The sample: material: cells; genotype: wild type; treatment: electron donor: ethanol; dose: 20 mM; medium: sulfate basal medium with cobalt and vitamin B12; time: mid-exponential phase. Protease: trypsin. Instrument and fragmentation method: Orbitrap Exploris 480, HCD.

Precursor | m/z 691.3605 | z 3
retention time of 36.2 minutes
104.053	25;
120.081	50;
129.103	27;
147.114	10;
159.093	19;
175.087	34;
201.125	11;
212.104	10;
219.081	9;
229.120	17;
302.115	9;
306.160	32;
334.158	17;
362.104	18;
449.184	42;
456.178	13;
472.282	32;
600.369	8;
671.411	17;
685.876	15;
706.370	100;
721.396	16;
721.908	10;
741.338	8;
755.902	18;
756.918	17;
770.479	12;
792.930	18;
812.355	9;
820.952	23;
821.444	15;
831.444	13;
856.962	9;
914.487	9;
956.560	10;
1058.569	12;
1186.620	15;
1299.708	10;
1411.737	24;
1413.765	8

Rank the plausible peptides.
#1 FWDLVPNEDWVAKPVEK [99%]

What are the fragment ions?
* 147.114 = y1 +K
* 472.282 = y4 +PVE
* 600.369 = y5 +K
* 671.411 = y6 +A
* 770.479 = y7 +V
* 956.560 = y8 +W
* 1411.737 = y12
* 706.370 = y12 2+
* 755.902 = y13 2+ +V
* 334.158 = b2 +FW
* 449.184 = b3 +D
* 129.103 = y1-H2O
* 306.160 = a2
* 201.125 = int(DL-CO)
* 212.104 = int(PN)
* 229.120 = int(DL)
* 302.115 = int(WD)
* 456.178 = int(PNED)
* 120.081 = imm. F
* 159.093 = imm. W

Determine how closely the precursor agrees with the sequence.
The m/z calculates to 691.3544, so the error is +8.8 ppm.

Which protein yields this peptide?
D-alanyl-D-alanine dipeptidase (C3Y92_17910, A0A4P6HQF1, Solidesulfovibrio carbinolicus), residues 110 to 126.

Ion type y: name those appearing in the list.
y1, y4, y5, y6, y7, y8, y12 and y13.

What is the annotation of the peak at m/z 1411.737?
Peak m/z 1411.737 -> y12: the last 12 residues (PNEDWVAKPVEK), charge 1+.